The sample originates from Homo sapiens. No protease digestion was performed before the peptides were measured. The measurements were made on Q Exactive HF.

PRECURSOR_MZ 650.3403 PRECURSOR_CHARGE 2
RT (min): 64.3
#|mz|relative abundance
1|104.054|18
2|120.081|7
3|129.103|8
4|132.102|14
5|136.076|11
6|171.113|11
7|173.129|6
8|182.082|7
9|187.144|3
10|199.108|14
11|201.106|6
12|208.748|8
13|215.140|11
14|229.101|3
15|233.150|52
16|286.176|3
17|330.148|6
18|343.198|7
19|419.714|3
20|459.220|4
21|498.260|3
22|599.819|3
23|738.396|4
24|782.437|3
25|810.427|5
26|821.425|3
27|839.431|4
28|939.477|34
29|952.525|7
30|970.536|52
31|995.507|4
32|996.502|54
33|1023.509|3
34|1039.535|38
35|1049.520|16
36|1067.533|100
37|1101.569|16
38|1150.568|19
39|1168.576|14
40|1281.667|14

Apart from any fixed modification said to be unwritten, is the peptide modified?
No modifications to list.

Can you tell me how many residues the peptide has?
12 residues in total.

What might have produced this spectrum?
- TPMPRNIEGATL - 99%

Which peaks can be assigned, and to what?
| m/z | ion |
|---|---|
| 1067.533 | b10 |
| 996.502 | b9 |
| 233.150 | y2 |
| 970.536 | y9 |
| 1039.535 | a10 |
| 939.477 | b8 |
| 1150.568 | b11-H2O |
| 104.054 | imm(M) |
| 1101.569 | y10 |
| 1049.520 | b10-H2O |
| 1168.576 | b11 |
| 199.108 | b2 |
| 132.102 | y1 |
| 171.113 | a2 |
| 215.140 | y2-H2O |
| 952.525 | y9-H2O |
| 343.198 | y4-H2O |
| 330.148 | b3 |
| 201.106 | internal PM-CO |
| 810.427 | b7 |
| 229.101 | internal PM |
| 599.819 | y11++ |
| 286.176 | y3-H2O |
| 782.437 | a7 |

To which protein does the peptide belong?
Metal regulatory transcription factor 1 (MTF1, Q14872), residues 112 to 123.